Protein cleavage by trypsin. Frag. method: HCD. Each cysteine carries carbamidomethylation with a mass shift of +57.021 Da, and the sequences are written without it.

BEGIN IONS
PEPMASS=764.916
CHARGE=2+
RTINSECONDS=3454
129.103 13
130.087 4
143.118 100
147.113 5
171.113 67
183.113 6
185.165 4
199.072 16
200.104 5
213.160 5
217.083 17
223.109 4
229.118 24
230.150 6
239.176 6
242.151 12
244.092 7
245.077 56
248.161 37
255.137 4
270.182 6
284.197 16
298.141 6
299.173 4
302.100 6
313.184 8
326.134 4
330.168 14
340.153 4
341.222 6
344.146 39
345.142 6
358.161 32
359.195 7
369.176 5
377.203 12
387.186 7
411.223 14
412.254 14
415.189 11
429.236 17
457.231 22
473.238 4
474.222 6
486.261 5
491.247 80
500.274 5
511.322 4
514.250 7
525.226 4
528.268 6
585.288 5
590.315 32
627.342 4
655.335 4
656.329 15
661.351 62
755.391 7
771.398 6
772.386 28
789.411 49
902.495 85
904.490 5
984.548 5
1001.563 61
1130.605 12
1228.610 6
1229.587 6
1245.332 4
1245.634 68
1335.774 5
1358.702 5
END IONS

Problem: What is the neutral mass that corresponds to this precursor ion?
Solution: First m/z − 1.00728, then × 2: 1527.817 Da.

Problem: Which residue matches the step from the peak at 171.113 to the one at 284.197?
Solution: They sit 113.084 apart, and that matches leucine or isoleucine (L/I) (residue mass 113.084).

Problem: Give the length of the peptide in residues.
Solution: A total of 14 residues.

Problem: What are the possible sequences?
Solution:
  GLLN[Deamidated]EVLQAVNETK | 0.99

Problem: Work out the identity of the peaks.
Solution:
  147.113 y1+
  248.161 y2+
  377.203 y3+
  491.247 y4+
  590.315 y5+
  661.351 y6+
  789.411 y7+
  902.495 y8+
  1001.563 y9+
  1130.605 y10+
  1245.634 y11+
  171.113 b2+
  284.197 b3+
  528.268 b5+
  627.342 b6+
  129.103 y1-H2O+
  130.087 y1-NH3+
  230.150 y2-H2O+
  359.195 y3-H2O+
  473.238 y4-H2O+
  474.222 y4-NH3+
  771.398 y7-H2O+
  772.386 y7-NH3+
  1228.610 y11-NH3+
  143.118 a2+
  500.274 a5+
  185.165 internal VL-CO
  200.104 internal QA
  213.160 internal VL
  217.083 internal N[Deamidated]E-CO
  229.118 internal LN[Deamidated]
  242.151 internal LQ
  244.092 internal NE
  245.077 internal N[Deamidated]E
  299.173 internal QAV
  326.134 internal N[Deamidated]EV-H2O
  340.153 internal LN[Deamidated]E-H2O
  344.146 internal N[Deamidated]EV
  345.142 internal NET
  358.161 internal LN[Deamidated]E
  412.254 internal VLQA
  457.231 internal LN[Deamidated]EV